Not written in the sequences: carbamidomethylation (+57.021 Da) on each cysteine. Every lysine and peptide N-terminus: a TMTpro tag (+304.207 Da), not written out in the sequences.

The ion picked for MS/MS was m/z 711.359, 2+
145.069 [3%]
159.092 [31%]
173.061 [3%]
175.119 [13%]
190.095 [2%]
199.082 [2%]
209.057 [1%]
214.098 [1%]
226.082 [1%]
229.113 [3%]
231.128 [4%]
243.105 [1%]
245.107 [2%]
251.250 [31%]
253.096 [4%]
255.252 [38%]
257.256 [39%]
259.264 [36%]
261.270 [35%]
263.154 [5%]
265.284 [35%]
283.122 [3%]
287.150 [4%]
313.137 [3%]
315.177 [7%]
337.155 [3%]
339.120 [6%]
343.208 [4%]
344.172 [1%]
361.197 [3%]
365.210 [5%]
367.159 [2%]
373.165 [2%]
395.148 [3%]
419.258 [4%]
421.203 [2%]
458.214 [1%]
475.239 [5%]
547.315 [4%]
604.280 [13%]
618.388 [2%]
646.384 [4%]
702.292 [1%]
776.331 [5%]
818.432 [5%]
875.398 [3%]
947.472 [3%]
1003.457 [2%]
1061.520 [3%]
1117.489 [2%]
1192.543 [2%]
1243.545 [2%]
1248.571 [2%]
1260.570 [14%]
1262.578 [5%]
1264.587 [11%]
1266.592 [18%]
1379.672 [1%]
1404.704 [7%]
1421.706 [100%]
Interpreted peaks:
  159.092 imm. W
  175.119 y1
  344.172 y2-NH3
  361.197 y2
  419.258 b1
  458.214 y3-NH3
  475.239 y3
  547.315 b2
  604.280 y4
  618.388 a3
  646.384 b3
  702.292 y5-NH3
  776.331 y6
  818.432 b5
  875.398 y7
  947.472 b6
  1003.457 y8
  1061.520 b7
  1421.706 p
What it could be: {"NQVGDENWR": "99%"}
PTMs: only the fixed ones | Formula: C54[13C]7H93N17[15N]2O20 | Calculated monoisotopic mass: 1420.7020 Da | Explained intensity: 37% | Cleavages seen: 7 of 8 | Measured neutral mass: 1420.703 Da

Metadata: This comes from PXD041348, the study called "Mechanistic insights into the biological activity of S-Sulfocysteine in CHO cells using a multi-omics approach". The sample originates from Cricetulus griseus. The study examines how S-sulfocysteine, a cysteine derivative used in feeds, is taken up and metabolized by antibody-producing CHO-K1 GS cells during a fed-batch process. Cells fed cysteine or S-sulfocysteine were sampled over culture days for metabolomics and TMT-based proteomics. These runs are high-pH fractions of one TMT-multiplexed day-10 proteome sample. Cell pellets lysed in RIPA, reduced/alkylated, on-bead trypsin digestion (KingFisher), TMTpro 16plex labeling, mixed, high-pH reversed-phase fractionation; nanoLC on Aurora C18 column with timsTOF Pro in DDA-PASEF positive mode. Digestion protease: trypsin. MS/MS acquired on timsTOF Pro.